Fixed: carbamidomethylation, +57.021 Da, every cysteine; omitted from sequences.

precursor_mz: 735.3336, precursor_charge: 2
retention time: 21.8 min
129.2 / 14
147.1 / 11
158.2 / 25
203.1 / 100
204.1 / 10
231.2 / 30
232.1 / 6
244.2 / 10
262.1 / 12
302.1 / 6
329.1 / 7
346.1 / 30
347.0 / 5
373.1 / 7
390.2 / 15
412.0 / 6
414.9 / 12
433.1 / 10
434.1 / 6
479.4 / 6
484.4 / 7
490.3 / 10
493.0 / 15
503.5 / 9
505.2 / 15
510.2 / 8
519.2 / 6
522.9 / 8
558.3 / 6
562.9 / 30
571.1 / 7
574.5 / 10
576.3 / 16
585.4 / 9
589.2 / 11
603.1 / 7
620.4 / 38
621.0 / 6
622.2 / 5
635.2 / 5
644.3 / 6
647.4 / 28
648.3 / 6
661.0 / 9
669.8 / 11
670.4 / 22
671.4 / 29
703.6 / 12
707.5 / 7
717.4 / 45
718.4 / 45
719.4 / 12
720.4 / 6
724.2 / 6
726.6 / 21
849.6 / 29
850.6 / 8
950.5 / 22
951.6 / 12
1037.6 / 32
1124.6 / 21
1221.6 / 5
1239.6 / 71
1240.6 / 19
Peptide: MVDSSTMAAADKDK, 99%
Modifications: none; Chemical formula: C58H100N16O24S2; Monoisotopic mass: 1468.6538 Da; Precursor mass error: -0.8 ppm; Explained intensity: 69%; Backbone bonds with an ion: 13 of 13; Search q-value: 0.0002; Measured neutral mass: 1468.653 Da; Order not fixed by the main ion series: none
Explained peaks: y1 (147.1); y2 (262.1); y3 (390.2); y4 (505.2); y5 (576.3); y6 (647.4); y7 (718.4); y8 (849.6); y9 (950.5); y10 (1037.6); y10++ (519.2); y11 (1124.6); y11++ (562.9); y12 (1239.6); y12++ (620.4); y13++ (669.8); b2 (231.2); b3 (346.1); b4 (433.1); y1-H2O (129.2); y2-H2O (244.2); y5-H2O (558.3); y10-H2O++ (510.2); y12-H2O (1221.6); b3-NH3 (329.1); b6-H2O (603.1); a2 (203.1); a7 (724.2); precursor-H2O++ (726.6); y6 isotope (648.3); y7 isotope (719.4); y8 isotope (850.6); y9 isotope (951.6); y12 isotope (1240.6)

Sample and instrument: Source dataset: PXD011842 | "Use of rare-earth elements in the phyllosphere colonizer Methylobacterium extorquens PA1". Sample organism: Methylorubrum extorquens PA1. Experimental condition: strain: PA1; material: bacterial cells. The protease used was trypsin. The peptide ions were fragmented by HCD; the mass spectrometer was Orbitrap Fusion. MS2 resolution: low (0.5 m/z tolerance).